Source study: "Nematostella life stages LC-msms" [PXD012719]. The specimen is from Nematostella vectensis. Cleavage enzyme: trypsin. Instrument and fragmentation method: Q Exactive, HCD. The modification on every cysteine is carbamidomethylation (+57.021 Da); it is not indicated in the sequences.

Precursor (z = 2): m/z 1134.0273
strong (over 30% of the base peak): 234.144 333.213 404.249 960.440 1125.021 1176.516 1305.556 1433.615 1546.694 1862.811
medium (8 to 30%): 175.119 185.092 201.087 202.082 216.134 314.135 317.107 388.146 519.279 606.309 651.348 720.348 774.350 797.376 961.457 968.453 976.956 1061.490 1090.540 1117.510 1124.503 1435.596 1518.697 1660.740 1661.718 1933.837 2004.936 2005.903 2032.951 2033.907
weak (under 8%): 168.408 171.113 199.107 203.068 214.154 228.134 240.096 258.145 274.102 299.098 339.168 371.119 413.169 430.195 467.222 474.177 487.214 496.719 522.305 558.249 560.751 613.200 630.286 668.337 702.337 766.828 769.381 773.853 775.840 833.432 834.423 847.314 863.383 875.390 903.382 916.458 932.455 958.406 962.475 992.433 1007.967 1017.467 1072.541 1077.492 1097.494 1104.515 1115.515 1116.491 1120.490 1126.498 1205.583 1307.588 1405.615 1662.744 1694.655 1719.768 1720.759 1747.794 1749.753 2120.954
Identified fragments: 234.144 y2 +SK, 333.213 y3 +V, 404.249 y4 +A, 519.279 y5 +D, 606.309 y6 +S, 720.348 y7 +N, 833.432 y8 +L, 1090.540 y10 +EQ, 1205.583 y11 +D, 976.956 y17++, 774.350 b13++, 1661.718 b14 +N, 2033.907 b18, 1017.467 b18++, 2120.954 b19 +S, 216.134 y2-H2O, 702.337 y7-H2O, 1072.541 y10-H2O, 968.453 y17-NH3++, 2005.903 a18, 1125.021 precursor-H2O++, 258.145 int. AVS, 274.102 int. SDA, 299.098 int. NSD-H2O, 317.107 int. NSD, 388.146 int. NSDA, 430.195 int. LNSD
Match: (carb)-AAEPTREYTDEQLNSDAVSK
Reliability: likely